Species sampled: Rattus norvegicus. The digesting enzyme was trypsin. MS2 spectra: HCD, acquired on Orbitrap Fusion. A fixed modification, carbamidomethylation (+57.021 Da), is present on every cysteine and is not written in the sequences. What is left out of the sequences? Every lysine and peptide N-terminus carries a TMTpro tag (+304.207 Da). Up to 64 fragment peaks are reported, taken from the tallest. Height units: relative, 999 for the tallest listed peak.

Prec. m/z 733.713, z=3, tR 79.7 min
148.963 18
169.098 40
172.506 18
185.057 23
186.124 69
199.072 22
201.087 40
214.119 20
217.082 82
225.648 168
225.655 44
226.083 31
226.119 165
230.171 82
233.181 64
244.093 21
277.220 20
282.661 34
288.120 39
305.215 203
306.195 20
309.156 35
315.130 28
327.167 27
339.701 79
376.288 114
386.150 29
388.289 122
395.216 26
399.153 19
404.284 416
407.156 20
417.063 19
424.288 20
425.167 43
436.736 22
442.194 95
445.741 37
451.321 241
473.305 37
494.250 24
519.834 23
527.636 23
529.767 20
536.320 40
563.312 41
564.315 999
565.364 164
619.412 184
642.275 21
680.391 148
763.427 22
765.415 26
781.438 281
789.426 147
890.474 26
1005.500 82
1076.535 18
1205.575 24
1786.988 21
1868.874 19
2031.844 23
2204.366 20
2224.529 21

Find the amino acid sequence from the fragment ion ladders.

Neutral precursor mass: 2198.117 Da, from m/z 733.713 at charge 3+.

y series | from C-terminus | start H2O + H+ (19.018):
y1 451.321: +432.303 = K(+304.21)
y2 565.364: +114.043 = N
y3 680.391: +115.027 = D
y4 781.438: +101.047 = T
MH+ - last y ion: 1417.69 = an unassigned stretch

We read the b series from the N-terminus, starting from a proton (1.007):
b1 404.284: +403.277 = V with the terminal +304.21
b2 564.315: +160.031 = C(+57.02)
b4 789.426: +225.111 = tentatively P + Q, order unknown
b5 890.474: +101.048 = T
b6 1005.500: +115.026 = D
b7 1076.535: +71.035 = A
b8 1205.575: +129.040 = E

Joining the ladders at b 1205.575 and y 781.438: 213.12 = tentatively G + R, or N + V, order unknown

Result: VC[gap 225.111]TDAE[gap 213.12]TDNK, incomplete where a mass is shown.

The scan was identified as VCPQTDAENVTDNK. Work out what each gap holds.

PQ weighs 225.111, for the gap of 225.111.
NV weighs 213.111, for the gap of 213.12.
The peptide's calculated mass is 2198.113 Da.

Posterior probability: 99%
Explained peaks:
y1	451.321
y2	565.364
y3	680.391
y4	781.438
b1	404.284
b2	564.315
b4	789.426
b5	890.474
b6	1005.500
b7	1076.535
b8	1205.575
y4-18	763.427
a1	376.288
a2	536.320
internal NV-28	186.124
internal TD-18	199.072
internal AE	201.087
internal NV	214.119
internal TD	217.082
internal EN-18	226.083
internal PQ	226.119
internal EN	244.093
internal TDA	288.120
internal PQT-18	309.156
internal AEN	315.130
internal PQT	327.167
internal CPQ	386.150
internal PQTD	442.194
internal PQTDAE	642.275
tag ion	305.215